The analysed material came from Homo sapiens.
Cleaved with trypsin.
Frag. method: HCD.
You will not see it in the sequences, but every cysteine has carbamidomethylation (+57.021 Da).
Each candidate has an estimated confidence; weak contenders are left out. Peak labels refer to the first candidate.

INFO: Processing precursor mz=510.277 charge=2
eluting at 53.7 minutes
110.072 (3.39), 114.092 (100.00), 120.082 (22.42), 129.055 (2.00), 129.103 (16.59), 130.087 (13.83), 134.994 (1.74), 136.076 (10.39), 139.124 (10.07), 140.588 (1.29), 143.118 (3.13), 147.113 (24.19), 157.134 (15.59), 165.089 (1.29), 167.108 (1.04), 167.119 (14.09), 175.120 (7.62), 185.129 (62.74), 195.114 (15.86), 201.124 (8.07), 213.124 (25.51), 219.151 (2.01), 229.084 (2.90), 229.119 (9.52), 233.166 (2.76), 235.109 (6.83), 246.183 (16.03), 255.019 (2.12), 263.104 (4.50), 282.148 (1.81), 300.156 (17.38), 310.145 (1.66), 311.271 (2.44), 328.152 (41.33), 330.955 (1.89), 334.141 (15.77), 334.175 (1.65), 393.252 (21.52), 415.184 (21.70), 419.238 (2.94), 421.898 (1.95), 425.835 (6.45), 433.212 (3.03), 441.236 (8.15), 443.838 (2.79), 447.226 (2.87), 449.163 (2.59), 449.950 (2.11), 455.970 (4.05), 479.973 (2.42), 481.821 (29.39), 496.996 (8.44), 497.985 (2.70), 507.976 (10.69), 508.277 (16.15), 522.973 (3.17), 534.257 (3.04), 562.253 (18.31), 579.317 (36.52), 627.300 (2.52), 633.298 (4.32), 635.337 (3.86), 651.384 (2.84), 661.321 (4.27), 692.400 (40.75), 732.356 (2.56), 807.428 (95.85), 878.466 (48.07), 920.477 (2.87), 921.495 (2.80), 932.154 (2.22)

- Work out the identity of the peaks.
  114.09 a1 | 120.08 imm(F) | 129.10 y1-H2O | 130.09 y1-NH3 | 147.11 y1 | 185.13 a2 | 195.11 b2-H2O | 201.12 internal DL-CO | 213.12 b2 | 229.12 internal DL | 235.11 internal DF-CO | 246.18 y2 | 263.10 internal DF | 300.16 a3 | 310.15 b3-H2O | 328.15 b3 | 334.14 internal ADF | 393.25 y3 | 415.18 internal DLAD | 433.21 internal ADFV | 441.24 b4 | 447.23 internal LADF | 508.28 y4 | 579.32 y5 | 627.30 b6 | 692.40 y6 | 807.43 y7 | 878.47 y8

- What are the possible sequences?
  [Acetyl]-VADLADFVK (99%)

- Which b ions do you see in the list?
  b2, b3, b4 and b6.

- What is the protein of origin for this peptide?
  Mitochondrial intermediate peptidase (MIPEP, Q99797), residues 118 to 126.

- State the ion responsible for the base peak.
  m/z 114.092: a1, the first residue (V), charge 1+, minus CO.